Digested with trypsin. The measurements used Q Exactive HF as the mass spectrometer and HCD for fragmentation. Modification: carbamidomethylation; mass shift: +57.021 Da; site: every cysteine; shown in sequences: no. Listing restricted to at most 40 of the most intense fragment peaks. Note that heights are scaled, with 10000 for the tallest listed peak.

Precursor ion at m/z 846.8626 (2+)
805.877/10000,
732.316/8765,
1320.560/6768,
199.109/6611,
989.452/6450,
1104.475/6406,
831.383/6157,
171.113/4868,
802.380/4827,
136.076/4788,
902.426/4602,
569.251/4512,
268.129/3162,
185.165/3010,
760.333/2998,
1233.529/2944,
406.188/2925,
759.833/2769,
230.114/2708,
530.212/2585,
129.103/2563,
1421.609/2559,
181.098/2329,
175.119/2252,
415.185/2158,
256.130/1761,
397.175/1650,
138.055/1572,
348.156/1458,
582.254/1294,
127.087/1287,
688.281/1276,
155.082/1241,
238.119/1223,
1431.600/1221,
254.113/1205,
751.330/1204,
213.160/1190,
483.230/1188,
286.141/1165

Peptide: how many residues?
15 residues long.

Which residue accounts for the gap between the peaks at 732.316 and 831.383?
The peaks are 99.067 apart, matching valine (V) with residue mass 99.068.

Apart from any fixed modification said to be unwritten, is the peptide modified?
None.

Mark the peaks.
  175.12 y_1
  406.19 y_3
  569.25 y_4
  732.32 y_5
  831.38 y_6
  902.43 y_7
  989.45 y_8
  1104.48 y_9
  1233.53 y_10
  1320.56 y_11
  1421.61 y_12
  759.83 y_13^2
  751.33 y_13-NH3^2
  254.11 b_3-H2O
  171.11 internal-AV
  181.10 internal-PT-H2O
  199.11 internal-PT
  268.13 internal-SPT-H2O
  286.14 internal-SPT
  415.19 internal-PTSE
  530.21 internal-PTSED
  136.08 Y immonium
  760.33 y_13^2 M+1

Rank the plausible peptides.
SSPTSEDSAVYYCAR (high)

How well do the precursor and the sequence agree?
The error is +0.6 ppm relative to the theoretical m/z of 846.8621.

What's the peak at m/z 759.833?
Peak m/z 759.833 -> y_13^2: the last 13 residues (PTSEDSAVYYCAR), charge 2+.

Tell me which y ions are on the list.
y1, y3, y4, y5, y6, y7, y8, y9, y10, y11, y12 and y13.